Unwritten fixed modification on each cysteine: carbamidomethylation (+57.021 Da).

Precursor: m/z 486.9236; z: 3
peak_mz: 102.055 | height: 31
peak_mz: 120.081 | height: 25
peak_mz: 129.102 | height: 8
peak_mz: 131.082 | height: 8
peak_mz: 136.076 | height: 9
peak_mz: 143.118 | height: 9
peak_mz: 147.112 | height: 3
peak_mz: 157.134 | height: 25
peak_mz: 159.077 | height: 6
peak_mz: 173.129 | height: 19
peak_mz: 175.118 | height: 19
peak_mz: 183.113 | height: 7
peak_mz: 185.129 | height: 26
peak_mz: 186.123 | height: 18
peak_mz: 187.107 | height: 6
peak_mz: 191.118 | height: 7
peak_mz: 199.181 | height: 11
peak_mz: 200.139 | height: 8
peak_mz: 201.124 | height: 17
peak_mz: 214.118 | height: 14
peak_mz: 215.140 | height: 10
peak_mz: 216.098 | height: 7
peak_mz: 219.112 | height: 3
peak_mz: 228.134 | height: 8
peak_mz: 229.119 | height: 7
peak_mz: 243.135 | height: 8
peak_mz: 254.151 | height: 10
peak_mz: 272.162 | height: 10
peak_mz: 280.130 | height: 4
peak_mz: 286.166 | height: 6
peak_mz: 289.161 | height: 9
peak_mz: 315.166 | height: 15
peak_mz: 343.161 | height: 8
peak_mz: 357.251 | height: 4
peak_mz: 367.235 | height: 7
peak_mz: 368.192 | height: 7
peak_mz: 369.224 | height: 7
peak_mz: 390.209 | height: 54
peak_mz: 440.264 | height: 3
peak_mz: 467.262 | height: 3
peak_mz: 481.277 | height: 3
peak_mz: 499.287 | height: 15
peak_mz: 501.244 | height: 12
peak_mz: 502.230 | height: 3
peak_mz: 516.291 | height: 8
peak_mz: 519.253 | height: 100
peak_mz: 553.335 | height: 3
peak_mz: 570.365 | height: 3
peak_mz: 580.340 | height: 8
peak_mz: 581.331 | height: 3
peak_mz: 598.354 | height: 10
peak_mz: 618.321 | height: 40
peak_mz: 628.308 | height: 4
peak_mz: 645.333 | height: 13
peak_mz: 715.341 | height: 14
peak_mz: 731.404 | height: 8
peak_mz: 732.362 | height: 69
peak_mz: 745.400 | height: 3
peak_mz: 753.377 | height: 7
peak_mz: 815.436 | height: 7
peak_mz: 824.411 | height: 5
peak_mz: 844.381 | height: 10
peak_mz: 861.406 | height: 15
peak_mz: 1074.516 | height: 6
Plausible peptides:
* LASINVENVETNR, 99%
Mods: none
Elemental formula: C60H103N19O23
Calculated monoisotopic mass: 1457.7474 Da
Cleavages seen: 11 of 12
Peak identities: E immonium 102.055 | AS-CO internal 131.082 | a2 157.134 | AS internal 159.077 | SI-CO internal 173.129 | y1 175.118 | SI-H2O internal 183.113 | b2 185.129 | NV-CO internal 186.123 | IN-CO internal 200.139 | SI internal 201.124 | NV internal 214.118 | TN internal 216.098 | IN internal 228.134 | VE internal 229.119 | b3-H2O 254.151 | b3 272.162 | y2 289.161 | SIN internal 315.166 | NVE internal 343.161 | b4-H2O 367.235 | y3 390.209 | b5-H2O 481.277 | b5 499.287 | y4-H2O 501.244 | y4-NH3 502.230 | y4 519.253 | a6 570.365 | b6-H2O 580.340 | b6-NH3 581.331 | b6 598.354 | y5 618.321 | y6-NH3 715.341 | y6 732.362 | b8-NH3 824.411 | y7-NH3 844.381 | y7 861.406 | y9 1074.516

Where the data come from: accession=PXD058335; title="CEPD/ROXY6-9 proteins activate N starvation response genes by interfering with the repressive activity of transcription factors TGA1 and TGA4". Taxon: Arabidopsis thaliana. Sample conditions: strain: Col-0; material: root; treatment: biotin 150 µM, 1 h; extract: streptavidin pull-down of biotinylated proteins. Digestion of the proteins employed trypsin. The spectra were recorded on Q Exactive HF. These are deconvoluted peaks, so an ion of higher charge, the precursor included, can appear at its 1+ m/z.